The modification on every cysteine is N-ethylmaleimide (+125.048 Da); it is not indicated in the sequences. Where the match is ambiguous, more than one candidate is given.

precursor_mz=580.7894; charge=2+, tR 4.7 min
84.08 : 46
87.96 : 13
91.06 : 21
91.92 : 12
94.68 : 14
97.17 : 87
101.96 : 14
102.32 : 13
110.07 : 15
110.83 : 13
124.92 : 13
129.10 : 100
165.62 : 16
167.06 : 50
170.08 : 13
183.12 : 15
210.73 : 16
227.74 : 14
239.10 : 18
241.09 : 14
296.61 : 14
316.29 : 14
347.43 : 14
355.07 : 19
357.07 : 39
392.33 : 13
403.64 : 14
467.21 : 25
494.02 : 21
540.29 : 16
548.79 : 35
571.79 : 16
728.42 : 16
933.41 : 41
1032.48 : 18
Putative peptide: KVTGDM[+15.9949]QTHK (prob. 60%)
Neutral mass: 1159.564 Da
Matched peaks: y8 933.41, y8^2+ 467.21, y9 1032.48, y1-18 129.10, precursor-64^2+ 548.79, precursor-18^2+ 571.79, immonium K-17 84.08, immonium H 110.07

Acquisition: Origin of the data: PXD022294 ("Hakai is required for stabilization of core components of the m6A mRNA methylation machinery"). The sample under study is from Drosophila melanogaster. The protease used was trypsin. Acquisition details: instrument Q Exactive Plus, fragmentation HCD.